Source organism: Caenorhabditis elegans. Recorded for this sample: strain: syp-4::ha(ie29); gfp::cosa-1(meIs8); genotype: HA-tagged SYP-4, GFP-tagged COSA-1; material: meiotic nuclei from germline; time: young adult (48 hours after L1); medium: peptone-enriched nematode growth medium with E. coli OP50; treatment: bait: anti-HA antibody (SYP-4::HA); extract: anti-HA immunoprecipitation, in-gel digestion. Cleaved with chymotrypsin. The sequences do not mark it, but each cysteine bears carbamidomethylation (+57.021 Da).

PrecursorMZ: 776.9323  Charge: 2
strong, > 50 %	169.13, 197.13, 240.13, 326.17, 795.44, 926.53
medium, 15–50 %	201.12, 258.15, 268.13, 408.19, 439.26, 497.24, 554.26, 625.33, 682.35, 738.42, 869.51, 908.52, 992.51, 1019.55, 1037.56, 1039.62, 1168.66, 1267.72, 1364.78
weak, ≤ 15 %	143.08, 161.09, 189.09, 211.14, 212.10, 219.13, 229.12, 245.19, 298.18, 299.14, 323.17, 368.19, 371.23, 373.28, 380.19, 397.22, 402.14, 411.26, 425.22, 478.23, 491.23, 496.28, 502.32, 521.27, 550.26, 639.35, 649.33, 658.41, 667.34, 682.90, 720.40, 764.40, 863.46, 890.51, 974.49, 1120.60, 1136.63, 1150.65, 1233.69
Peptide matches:
1) STPVELGPNGVEKIL 0.99
Modifications: none
Error: -0.5 ppm
Explained intensity: 45%
Cleavages seen: 10 of 14
Source protein: Malate dehydrogenase, mitochondrial (mdh-2, O02640)
Protein positions: 293-307
Protein's organism: Caenorhabditis elegans
Precursor neutral mass: 1551.850 Da
Stretches of unproven order: S1-T2, P8-N9, G10-V11
Ions assigned:
245.19 → y2 +IL
373.28 → y3 +K
502.32 → y4 +E
658.41 → y6 +GV
869.51 → y8 +PN
926.53 → y9 +G
1039.62 → y10 +L
1168.66 → y11 +E
1267.72 → y12 +V
1364.78 → y13 +P
682.90 → y13(2+)
189.09 → b2 +ST
908.52 → y9-18
1150.65 → y11-18
268.13 → b3-18
161.09 → a2
258.15 → a3
298.18 → internal TPV
326.17 → internal PVE
368.19 → internal PNGV
371.23 → internal EKI
439.26 → internal PVEL
496.28 → internal PVELG
497.24 → internal PNGVE
625.33 → internal PNGVEK